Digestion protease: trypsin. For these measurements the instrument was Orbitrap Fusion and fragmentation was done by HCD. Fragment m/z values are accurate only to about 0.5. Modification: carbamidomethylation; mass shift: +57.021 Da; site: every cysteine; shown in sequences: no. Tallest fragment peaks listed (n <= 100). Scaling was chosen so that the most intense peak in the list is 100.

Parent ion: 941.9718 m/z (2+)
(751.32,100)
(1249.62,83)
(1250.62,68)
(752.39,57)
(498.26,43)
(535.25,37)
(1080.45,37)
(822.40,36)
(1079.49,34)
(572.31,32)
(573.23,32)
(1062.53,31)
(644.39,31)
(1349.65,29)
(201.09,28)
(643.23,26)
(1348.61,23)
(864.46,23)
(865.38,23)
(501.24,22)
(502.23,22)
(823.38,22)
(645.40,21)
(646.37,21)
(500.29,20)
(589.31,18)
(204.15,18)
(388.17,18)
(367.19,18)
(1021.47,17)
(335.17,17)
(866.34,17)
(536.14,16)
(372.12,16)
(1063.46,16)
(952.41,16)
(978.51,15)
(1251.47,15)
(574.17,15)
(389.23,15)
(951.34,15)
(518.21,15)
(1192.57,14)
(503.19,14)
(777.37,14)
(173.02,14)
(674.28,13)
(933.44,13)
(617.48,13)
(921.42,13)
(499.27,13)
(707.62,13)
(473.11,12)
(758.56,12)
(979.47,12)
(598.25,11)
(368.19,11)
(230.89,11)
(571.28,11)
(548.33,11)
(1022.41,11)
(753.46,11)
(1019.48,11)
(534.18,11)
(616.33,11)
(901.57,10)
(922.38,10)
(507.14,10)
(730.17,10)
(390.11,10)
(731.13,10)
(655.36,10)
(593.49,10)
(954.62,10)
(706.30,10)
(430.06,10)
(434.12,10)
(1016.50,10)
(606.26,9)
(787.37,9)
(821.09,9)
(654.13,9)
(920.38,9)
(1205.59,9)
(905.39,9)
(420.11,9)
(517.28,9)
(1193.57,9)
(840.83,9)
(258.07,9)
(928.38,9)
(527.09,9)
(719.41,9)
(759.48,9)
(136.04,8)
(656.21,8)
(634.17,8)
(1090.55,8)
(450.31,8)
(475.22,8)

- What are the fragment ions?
  136.04: imm(Y)
173.02: a(2)
201.09: b(2)
204.15: y(2)
258.07: b(3)
367.19: y(3)
372.12: b(4)
498.26: y(4)
499.27: y(4) iso1
507.14: a(5)
517.28: b(5)-H2O
518.21: b(5)-NH3
535.25: b(5)
536.14: b(5) iso1
606.26: a(6)
616.33: b(6)-H2O
634.17: b(6)
674.28: b(7)-NH3
751.32: y(7)
752.39: y(7) iso1
787.37: b(8)-NH3
822.40: y(8)
823.38: y(8) iso1
951.34: y(9)
1079.49: y(10)
1192.57: y(11)
1193.57: y(11) iso1
1249.62: y(12)
1250.62: y(12) iso1
1348.61: y(13)

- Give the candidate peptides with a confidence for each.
  SLGNYVGIQEAPGVMYGK
Confidence: 0.99

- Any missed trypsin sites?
  No, none.